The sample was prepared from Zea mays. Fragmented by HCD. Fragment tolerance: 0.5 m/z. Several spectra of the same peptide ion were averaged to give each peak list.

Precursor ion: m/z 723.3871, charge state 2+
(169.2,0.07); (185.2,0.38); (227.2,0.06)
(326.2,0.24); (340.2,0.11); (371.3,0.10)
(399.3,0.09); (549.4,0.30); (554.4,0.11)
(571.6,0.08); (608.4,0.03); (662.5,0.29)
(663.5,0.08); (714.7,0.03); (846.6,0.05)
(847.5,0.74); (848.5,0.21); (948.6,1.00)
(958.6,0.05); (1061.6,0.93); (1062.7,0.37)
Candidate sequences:
#1 GDLVLTGQLGDVMK	high
PTMs: none; Chemical formula: C62H108N16O21S; Theoretical neutral mass: 1444.7596 Da; Intensity explained: 74%; Residues whose order the peaks leave open: G1-V4, G7-Q8, G10-K14
Peak assignments:
- y5, 549.4
- y6, 662.5
- y8, 847.5
- y9, 948.6
- y10, 1061.6
- p-H2O++, 714.7
- y6 iso1, 663.5
- y8 iso1, 848.5
- y10 iso1, 1062.7